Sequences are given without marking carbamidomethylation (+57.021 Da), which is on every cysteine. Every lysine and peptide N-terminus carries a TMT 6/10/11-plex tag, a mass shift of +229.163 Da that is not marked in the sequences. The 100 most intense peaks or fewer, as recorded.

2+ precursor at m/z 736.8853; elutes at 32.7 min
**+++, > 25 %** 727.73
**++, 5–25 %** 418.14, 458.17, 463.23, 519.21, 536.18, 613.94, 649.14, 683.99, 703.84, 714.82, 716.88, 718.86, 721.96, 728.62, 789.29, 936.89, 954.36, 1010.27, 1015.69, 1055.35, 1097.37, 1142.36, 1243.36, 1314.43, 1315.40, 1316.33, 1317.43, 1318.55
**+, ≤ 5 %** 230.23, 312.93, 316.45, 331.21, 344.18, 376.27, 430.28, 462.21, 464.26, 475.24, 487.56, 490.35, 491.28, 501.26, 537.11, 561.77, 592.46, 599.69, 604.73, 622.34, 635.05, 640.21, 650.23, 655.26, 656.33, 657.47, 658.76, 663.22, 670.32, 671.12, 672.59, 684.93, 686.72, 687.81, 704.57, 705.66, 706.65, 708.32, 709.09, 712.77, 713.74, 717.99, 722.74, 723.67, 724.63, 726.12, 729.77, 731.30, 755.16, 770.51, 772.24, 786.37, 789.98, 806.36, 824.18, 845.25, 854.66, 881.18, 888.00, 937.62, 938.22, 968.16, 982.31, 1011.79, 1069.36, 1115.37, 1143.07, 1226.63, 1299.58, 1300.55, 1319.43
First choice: TSTW(diox)SGESK 0.85
Modifications: dioxidation on W4
Molecular formula: C57[13C]8H103N13[15N]2O23
Precursor error: +0.0 ppm
Bond coverage: 6 of 8
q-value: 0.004
Protein match: Nucleolin (Ncl, P09405)
Species: Mus musculus
Measured neutral mass: 1471.756 Da
Residues the ladder does not order: W4-S5, G6-E7
Marked peaks:
331.21 → b1
376.27 → y1
418.14 → b2
463.23 → y2
464.26 → y2+i
491.28 → a3
519.21 → b3
727.73 → precursor-H2O²⁺
806.36 → b5-H2O
824.18 → b5
954.36 → y6
1010.27 → b7
1055.35 → y7
1097.37 → b8
1142.36 → y8

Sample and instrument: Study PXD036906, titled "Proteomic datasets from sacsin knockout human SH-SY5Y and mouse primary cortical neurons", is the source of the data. The biological source of the sample is Mus musculus. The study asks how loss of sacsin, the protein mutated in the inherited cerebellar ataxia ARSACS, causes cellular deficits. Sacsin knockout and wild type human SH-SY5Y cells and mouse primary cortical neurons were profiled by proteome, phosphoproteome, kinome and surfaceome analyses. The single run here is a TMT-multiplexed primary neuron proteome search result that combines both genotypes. Proteins were digested with trypsin. These are CID spectra. Fragment m/z values are accurate only to about 0.5.